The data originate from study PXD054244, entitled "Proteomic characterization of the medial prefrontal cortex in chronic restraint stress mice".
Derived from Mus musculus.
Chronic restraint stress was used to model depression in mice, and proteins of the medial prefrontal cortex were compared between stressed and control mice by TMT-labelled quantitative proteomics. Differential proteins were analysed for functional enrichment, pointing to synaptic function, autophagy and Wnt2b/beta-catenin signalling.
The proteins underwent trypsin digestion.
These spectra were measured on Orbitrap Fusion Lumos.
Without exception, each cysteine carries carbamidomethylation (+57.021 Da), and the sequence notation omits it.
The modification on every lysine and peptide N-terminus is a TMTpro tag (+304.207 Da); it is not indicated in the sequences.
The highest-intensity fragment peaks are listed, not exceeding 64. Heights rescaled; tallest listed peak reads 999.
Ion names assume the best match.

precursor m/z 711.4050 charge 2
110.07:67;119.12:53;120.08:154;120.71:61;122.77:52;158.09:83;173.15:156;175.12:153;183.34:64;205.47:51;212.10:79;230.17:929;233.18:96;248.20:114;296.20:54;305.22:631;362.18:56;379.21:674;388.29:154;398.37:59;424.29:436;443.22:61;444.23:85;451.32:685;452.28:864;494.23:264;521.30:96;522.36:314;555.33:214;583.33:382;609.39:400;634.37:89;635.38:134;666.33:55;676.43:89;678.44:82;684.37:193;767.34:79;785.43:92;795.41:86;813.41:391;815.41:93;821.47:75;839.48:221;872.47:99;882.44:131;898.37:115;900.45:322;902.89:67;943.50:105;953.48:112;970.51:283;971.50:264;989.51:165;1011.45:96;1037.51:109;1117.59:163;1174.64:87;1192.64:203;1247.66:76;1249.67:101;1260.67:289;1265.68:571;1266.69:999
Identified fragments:
451.32	y_1 +K
522.36	y_2 +A
609.39	y_3 +S
839.48	y_5 +ET
970.51	y_6 +M
452.28	b_1 +F
583.33	b_2 +M
813.41	b_4 +ET
900.45	b_5 +S
971.50	b_6 +A
821.47	y_5-H2O
795.41	b_4-H2O
882.44	b_5-H2O
953.48	b_6-H2O
424.29	a_1
555.33	a_2
684.37	a_3
120.08	immonium F
305.22	intact tag
Best hit: FMETSAK
How sure: 0.90
Other candidates: FMTESAK (prob. 0.05)
Modifications: only the fixed ones | Error: +5.1 ppm | Measured neutral mass: 1420.795 Da | Order not shown by the fragments: E3-T4